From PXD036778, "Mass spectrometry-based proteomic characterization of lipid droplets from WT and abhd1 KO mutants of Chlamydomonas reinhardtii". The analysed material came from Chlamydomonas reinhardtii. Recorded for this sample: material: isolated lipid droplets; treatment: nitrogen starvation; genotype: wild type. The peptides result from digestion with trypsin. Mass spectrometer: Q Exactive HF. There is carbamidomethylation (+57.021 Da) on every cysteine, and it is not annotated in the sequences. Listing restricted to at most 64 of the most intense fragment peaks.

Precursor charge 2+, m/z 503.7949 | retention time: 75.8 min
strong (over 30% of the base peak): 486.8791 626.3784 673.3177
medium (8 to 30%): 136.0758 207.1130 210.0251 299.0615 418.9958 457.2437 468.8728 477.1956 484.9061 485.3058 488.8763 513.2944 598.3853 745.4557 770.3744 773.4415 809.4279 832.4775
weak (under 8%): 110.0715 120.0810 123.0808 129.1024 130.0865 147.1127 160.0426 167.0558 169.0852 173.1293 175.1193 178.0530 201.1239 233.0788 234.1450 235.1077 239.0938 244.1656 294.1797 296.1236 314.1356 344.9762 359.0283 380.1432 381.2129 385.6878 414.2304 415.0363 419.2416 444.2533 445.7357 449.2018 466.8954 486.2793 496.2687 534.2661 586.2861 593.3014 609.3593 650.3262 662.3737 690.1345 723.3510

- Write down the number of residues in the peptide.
  8 amino acid residues.

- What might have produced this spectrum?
  RAWVLFSK (confidence 99%)

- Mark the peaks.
  Imm-F at 120.0810 | y1-H2O at 129.1024 | y1-NH3 at 130.0865 | y1 at 147.1127 | y2 at 234.1450 | y3 at 381.2129 | b4-NH3 at 496.2687 | b4 at 513.2944 | a5 at 598.3853 | b5 at 626.3784 | a6 at 745.4557 | b6 at 773.4415 | y7-H2O at 832.4775

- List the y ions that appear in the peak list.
  y1, y2 and y3.

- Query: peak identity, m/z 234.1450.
  Ion: y2. m/z: 234.1450. Corresponds to the last 2 residues (SK), charge 1+.

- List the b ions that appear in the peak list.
  b4, b5 and b6.

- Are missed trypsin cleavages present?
  No cut occurred after R1, so the count is 1.